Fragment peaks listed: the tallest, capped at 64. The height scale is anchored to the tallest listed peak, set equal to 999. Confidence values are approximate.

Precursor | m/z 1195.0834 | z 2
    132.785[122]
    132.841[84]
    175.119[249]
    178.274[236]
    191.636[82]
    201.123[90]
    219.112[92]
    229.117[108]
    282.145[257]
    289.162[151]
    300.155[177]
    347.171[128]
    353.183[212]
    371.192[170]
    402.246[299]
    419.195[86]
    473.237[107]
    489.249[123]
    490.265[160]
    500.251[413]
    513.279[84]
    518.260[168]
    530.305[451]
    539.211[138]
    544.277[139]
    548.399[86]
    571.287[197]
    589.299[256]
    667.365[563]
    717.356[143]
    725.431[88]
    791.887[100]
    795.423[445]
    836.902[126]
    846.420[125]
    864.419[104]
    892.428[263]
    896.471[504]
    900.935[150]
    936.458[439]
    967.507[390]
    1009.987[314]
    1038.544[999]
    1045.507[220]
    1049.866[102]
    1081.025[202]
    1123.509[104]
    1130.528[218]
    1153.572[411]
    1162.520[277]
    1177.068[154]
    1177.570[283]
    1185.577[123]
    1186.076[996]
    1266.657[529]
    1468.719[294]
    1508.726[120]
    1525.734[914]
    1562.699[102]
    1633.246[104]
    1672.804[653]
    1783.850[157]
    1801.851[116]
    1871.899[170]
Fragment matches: 175.119 y1 | 201.123 a2 | 219.112 int AF | 229.117 b2 | 282.145 b3-H2O | 289.162 y2 | 300.155 b3 | 347.171 int FAQ | 353.183 b4-H2O | 371.192 b4 | 402.246 y3 | 490.265 a5 | 500.251 b5-H2O | 513.279 y4-NH3 | 518.260 b5 | 530.305 y4 | 571.287 b6-H2O | 589.299 b6 | 667.365 y5 | 717.356 b7 | 795.423 y6 | 836.902 y15 2+ | 846.420 b8-H2O | 864.419 b8 | 892.428 y16-NH3 2+ | 896.471 y7 | 900.935 y16 2+ | 936.458 y17 2+ | 967.507 y8 | 1009.987 y18 2+ | 1038.544 y9 | 1045.507 y19 2+ | 1081.025 y20 2+ | 1123.509 b11 | 1153.572 y10 | 1186.076 prec-H2O 2+ | 1266.657 y11 | 1468.719 y13 | 1525.734 y14 | 1672.804 y15 | 1783.850 y16-NH3 | 1871.899 y17
Hits:
  EVAAFAQFGSDLDAATQHQLNR, firm
Mods: none
Molecular formula: C103H157N31O35
Explained intensity: 81%
Bond coverage: 19 of 21
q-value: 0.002
Observed mass: 2388.152 Da
Residues the ladder does not order: E1-V2, S10-D11

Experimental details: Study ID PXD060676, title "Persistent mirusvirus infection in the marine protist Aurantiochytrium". Conditions of this sample: organism: Aurantiochytrium limacinum; strain: ATCC MYA-1381. Cleavage enzyme: trypsin. Instrument: Orbitrap Fusion Lumos, HCD.